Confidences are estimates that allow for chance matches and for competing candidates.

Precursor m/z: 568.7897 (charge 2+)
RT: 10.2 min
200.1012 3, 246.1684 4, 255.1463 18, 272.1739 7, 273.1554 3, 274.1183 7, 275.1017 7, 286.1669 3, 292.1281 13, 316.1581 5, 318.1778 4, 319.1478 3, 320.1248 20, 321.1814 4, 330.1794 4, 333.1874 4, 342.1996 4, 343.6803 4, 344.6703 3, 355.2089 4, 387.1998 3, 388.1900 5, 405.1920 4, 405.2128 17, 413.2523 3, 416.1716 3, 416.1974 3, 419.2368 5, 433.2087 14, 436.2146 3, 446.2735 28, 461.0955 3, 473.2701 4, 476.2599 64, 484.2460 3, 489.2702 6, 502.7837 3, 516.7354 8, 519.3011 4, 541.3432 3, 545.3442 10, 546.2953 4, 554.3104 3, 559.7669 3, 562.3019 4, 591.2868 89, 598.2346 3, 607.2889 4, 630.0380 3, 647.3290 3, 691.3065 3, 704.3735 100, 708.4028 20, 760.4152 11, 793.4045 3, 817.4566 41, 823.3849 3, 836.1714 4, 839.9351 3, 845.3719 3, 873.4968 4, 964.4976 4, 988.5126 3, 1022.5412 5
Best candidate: unknown

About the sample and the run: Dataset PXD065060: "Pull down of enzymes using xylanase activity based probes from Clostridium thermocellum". Organism of origin: Acetivibrio thermocellus DSM 2360. Experimental condition: strain: DSM 2360; material: secretome; medium: MTC medium with cellobiose. Protein digestion was performed with trypsin. The instrument in this experiment was timsTOF HT.